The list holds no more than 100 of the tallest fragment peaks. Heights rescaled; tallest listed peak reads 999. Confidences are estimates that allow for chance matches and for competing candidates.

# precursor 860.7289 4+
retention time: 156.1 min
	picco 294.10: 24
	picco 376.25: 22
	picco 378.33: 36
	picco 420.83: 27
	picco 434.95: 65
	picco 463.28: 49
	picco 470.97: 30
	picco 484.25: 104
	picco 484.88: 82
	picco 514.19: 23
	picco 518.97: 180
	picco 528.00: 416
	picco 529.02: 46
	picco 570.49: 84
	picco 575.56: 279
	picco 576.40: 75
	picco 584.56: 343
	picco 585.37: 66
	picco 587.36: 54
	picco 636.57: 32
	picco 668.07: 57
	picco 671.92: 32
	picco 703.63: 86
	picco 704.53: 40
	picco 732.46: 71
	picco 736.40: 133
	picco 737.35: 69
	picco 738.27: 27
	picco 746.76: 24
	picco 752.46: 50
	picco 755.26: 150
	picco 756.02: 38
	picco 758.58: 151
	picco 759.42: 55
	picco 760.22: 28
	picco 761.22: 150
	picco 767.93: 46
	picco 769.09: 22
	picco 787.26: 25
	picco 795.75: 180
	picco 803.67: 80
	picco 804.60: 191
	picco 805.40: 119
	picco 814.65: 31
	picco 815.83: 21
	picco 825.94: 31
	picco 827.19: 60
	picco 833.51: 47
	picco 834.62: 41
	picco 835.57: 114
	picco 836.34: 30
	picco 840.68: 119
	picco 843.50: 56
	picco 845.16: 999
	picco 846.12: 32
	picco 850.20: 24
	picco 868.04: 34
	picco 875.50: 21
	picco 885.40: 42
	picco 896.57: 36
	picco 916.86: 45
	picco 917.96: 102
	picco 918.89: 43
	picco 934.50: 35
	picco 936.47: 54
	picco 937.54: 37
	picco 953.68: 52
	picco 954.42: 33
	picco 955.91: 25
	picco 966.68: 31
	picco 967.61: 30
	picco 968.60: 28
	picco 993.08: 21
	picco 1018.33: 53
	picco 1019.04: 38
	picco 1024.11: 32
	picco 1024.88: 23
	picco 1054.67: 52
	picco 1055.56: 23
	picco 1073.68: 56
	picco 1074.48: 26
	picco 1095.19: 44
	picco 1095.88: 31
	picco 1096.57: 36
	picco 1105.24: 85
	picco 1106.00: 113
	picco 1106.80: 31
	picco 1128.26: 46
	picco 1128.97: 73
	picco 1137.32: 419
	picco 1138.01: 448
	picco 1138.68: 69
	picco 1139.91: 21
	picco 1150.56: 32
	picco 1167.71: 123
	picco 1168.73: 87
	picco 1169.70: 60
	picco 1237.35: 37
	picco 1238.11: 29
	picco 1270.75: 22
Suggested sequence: [+229.1629]-K[+229.1629]PALVSIPEDVVQAEAGGM[+15.9949]HTVC[+57.0215]LSK[+229.1629]
Chance of being right: 99%
Molecular formula: C142[13C]12H258N35[15N]3O45S2
Matched intensity: 47%
Bond coverage: 12 of 25
Source protein: Regulator of chromosome condensation (RCC1, P18754)
Residues: 59-84
Taxon: Homo sapiens
Neutral mass: 3438.886 Da
Labelled peaks: y1 (376.25); y2 (463.28); b5^2+ (484.25); b6^2+ (528.00); b7^2+ (584.56); b1 (587.36); y11^2+ (703.63); y4 (736.40); y4 isotope (737.35); b10^2+ or b3 (755.26); y19^3+ (758.58); y13^2+ (803.67); b11^2+ (804.60); y5 (835.57); b12-18^2+ (845.16); b13^2+ (917.96); y6 (936.47); y6 isotope (937.54); b6 (1054.67); y19^2+ (1137.32); b7 (1167.71); b7 isotope (1168.73)

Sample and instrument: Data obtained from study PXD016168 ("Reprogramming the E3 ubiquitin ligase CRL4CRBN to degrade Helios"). The sample is from Homo sapiens. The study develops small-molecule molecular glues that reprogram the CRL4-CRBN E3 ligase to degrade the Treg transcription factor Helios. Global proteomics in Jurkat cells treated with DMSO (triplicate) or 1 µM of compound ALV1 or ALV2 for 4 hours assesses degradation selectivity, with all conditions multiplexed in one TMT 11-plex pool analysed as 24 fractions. Sample conditions: run type: fraction series; strain: Jurkat; material: cells; health: T-cell acute lymphoblastic leukemia cell line; time: 4 hours; tmt channels: vehicle (DMSO) x3, ALV1 1 µM, ALV2 1 µM; fraction: 4. The digesting enzyme was trypsin. Instrument: Orbitrap Fusion Lumos; fragmentation: CID. Expect fragment mass errors of up to 0.5 m/z.